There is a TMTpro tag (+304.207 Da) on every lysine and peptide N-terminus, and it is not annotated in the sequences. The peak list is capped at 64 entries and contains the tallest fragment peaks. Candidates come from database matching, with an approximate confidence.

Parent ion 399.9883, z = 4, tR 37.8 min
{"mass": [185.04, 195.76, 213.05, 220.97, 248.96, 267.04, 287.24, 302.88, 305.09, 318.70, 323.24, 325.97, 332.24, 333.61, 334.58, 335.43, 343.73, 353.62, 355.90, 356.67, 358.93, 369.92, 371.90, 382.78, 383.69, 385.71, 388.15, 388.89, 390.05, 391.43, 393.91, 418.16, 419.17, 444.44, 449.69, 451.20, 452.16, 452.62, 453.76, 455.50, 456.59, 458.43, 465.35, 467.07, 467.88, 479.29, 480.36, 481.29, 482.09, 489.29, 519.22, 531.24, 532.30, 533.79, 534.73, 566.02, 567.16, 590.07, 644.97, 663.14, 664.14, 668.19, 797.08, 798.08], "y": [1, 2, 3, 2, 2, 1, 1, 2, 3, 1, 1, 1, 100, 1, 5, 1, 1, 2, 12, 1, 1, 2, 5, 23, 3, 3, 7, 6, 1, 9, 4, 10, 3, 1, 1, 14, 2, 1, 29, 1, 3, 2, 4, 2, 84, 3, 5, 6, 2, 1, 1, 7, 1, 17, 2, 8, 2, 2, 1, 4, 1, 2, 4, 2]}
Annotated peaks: y3 2+ 332.24 | b3 2+ 334.58 | b7 3+ 382.78 | y4-H2O 2+ 391.43 | b1 418.16 | b1 isotope 419.17 | y1 451.20 | y1 isotope 452.16 | y5 2+ 465.35 | b5 2+ 467.88 | b2 531.24 | b2 isotope 532.30 | y6 2+ 533.79 | y3 663.14 | y3 isotope 664.14 | b3 668.19
Call: IIHEHPDK (prob. 0.99)
Monoisotopic mass: 1595.9281 Da
Precursor error: -2.5 ppm
Matched intensity: 65%
Cleavages seen: 5 of 7
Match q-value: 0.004
Order taken from the database: E4-H5, P6-D7

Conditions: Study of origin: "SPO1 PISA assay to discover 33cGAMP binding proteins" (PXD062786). The sample was prepared from Bacillus phage SPO1. Recorded for this sample: material: phage-infected cell lysate; extract: soluble protein after heat treatment (PISA); multiplexed conditions: buffer control, 3′3′-cGAMP 200 µM, 3′3′-cGG 200 µM; heat gradient 48–58 °C. The digest was prepared with trypsin. The instrument was Orbitrap Eclipse, and the fragmentation method was CID. Fragment m/z values are accurate only to about 0.5.